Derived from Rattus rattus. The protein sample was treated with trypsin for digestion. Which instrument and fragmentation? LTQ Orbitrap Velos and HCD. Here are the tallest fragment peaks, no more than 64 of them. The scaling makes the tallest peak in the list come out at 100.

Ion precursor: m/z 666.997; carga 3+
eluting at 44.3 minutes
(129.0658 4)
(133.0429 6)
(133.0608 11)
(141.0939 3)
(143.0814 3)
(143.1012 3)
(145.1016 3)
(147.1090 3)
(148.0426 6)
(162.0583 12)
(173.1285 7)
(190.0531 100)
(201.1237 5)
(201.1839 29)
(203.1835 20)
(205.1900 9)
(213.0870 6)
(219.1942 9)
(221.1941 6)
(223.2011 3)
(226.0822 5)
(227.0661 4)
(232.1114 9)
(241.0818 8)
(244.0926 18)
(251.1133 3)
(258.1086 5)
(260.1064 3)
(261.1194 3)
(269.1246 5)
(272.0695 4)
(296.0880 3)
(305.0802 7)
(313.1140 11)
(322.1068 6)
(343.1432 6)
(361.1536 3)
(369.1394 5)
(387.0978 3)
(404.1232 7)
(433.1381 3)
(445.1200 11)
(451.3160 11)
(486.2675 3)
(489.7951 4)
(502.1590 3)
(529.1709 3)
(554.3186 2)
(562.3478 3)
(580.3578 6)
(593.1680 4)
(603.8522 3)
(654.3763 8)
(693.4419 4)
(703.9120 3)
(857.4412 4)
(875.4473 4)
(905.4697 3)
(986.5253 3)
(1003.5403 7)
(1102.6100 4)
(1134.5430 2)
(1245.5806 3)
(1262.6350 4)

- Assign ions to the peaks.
  y1 +K(+304.21) at 451.3160, y2 +E at 580.3578, y3 +L at 693.4419, y5²⁺ +RE at 489.7951, y6²⁺ +E at 554.3186, y7²⁺ +V at 603.8522, y8²⁺ +T at 654.3763, y9²⁺ +V at 703.9120, y12²⁺ +DQC(+57.02) at 905.4697, b1 +(+42.01)-M(+15.99) at 190.0531, b2 +D at 305.0802, b3 +Q at 433.1381, b4 +C(+57.02) at 593.1680, y2-H2O at 562.3478, b2-CH4SO at 241.0818, b3-CH4SO at 369.1394, b4-CH4SO at 529.1709, a1 at 162.0583, internal-C(+57.02)VT-H2O at 343.1432, internal-C(+57.02)VT at 361.1536, internal-DQC(+57.02) at 404.1232, internal-TVER at 486.2675, immonium C(cam) at 133.0429

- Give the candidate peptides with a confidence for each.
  {"(+42.01)-M(+15.99)DQC(+57.02)VTVERELEK(+304.21)": "99%"}

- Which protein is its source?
  Required for meiotic nuclear division 5 homolog A (Rmnd5a, A0ABK0M194, Rattus norvegicus), residues 1 to 13.